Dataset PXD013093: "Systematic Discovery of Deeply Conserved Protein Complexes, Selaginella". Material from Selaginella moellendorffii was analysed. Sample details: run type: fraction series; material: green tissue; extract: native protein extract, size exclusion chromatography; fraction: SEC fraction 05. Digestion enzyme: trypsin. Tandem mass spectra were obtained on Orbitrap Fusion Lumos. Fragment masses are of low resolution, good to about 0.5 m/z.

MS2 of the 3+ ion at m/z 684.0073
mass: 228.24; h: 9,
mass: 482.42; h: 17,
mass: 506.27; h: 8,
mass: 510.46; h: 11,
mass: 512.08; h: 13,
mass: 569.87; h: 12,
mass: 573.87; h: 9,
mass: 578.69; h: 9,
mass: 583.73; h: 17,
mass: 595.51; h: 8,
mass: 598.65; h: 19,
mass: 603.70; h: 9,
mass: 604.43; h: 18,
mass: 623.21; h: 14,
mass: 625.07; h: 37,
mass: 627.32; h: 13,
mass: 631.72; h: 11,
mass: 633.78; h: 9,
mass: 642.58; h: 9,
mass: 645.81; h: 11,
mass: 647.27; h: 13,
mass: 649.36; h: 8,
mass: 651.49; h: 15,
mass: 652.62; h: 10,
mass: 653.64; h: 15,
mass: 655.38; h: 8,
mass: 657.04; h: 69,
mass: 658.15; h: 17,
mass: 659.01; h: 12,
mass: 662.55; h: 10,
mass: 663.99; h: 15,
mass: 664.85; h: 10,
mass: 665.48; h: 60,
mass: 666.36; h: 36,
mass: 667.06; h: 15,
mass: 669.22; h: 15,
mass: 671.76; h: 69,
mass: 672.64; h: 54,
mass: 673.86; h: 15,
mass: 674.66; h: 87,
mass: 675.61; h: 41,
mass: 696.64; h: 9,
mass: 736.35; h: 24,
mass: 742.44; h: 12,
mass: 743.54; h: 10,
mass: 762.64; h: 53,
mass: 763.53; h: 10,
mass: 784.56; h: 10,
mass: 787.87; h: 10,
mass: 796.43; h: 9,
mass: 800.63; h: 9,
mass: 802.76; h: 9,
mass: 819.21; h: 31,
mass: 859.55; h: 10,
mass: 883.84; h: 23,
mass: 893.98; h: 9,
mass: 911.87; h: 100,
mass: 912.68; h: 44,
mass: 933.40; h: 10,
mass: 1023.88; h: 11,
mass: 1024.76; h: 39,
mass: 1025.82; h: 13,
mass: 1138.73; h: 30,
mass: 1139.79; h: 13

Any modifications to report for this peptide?
Modified: yes (oxidation on M6).

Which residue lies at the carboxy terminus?
Residue: arginine (R).

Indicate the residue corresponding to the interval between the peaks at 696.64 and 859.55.
Taking the difference yields 162.91, in agreement with tyrosine (Y), residue mass 163.06.

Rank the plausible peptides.
QGVELM(ox)QPEYYTIGHLR
Estimated confidence: almost certain, 99%

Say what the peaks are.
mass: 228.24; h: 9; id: none,
mass: 482.42; h: 17; id: y4,
mass: 506.27; h: 8; id: none,
mass: 510.46; h: 11; id: none,
mass: 512.08; h: 13; id: y8^2+,
mass: 569.87; h: 12; id: none,
mass: 573.87; h: 9; id: none,
mass: 578.69; h: 9; id: none,
mass: 583.73; h: 17; id: none,
mass: 595.51; h: 8; id: y5,
mass: 598.65; h: 19; id: none,
mass: 603.70; h: 9; id: none,
mass: 604.43; h: 18; id: none,
mass: 623.21; h: 14; id: none,
mass: 625.07; h: 37; id: y10^2+,
mass: 627.32; h: 13; id: none,
mass: 631.72; h: 11; id: none,
mass: 633.78; h: 9; id: none,
mass: 642.58; h: 9; id: none,
mass: 645.81; h: 11; id: none,
mass: 647.27; h: 13; id: none,
mass: 649.36; h: 8; id: none,
mass: 651.49; h: 15; id: none,
mass: 652.62; h: 10; id: none,
mass: 653.64; h: 15; id: none,
mass: 655.38; h: 8; id: none,
mass: 657.04; h: 69; id: none,
mass: 658.15; h: 17; id: none,
mass: 659.01; h: 12; id: none,
mass: 662.55; h: 10; id: none,
mass: 663.99; h: 15; id: none,
mass: 664.85; h: 10; id: none,
mass: 665.48; h: 60; id: none,
mass: 666.36; h: 36; id: none,
mass: 667.06; h: 15; id: none,
mass: 669.22; h: 15; id: none,
mass: 671.76; h: 69; id: none,
mass: 672.64; h: 54; id: none,
mass: 673.86; h: 15; id: none,
mass: 674.66; h: 87; id: b6,
mass: 675.61; h: 41; id: b6 iso1,
mass: 696.64; h: 9; id: y6,
mass: 736.35; h: 24; id: none,
mass: 742.44; h: 12; id: none,
mass: 743.54; h: 10; id: none,
mass: 762.64; h: 53; id: y12^2+,
mass: 763.53; h: 10; id: none,
mass: 784.56; h: 10; id: b7-H2O,
mass: 787.87; h: 10; id: none,
mass: 796.43; h: 9; id: none,
mass: 800.63; h: 9; id: none,
mass: 802.76; h: 9; id: none,
mass: 819.21; h: 31; id: y13^2+,
mass: 859.55; h: 10; id: y7,
mass: 883.84; h: 23; id: y14^2+,
mass: 893.98; h: 9; id: none,
mass: 911.87; h: 100; id: none,
mass: 912.68; h: 44; id: none,
mass: 933.40; h: 10; id: y15^2+,
mass: 1023.88; h: 11; id: none,
mass: 1024.76; h: 39; id: none,
mass: 1025.82; h: 13; id: none,
mass: 1138.73; h: 30; id: none,
mass: 1139.79; h: 13; id: none

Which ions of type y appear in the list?
y4, y5, y6, y7, y8, y10, y12, y13, y14 and y15.

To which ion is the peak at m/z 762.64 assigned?
m/z 762.64 is due to y12^2+, that is, the last 12 residues (MQPEYYTIGHLR), charge 2+.

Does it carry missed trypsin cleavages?
The peptide contains none.

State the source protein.
SET domain-containing protein (SELMODRAFT_138060, D8TEK0), residues 15 to 31 (not unique: other genes encoding it, 1).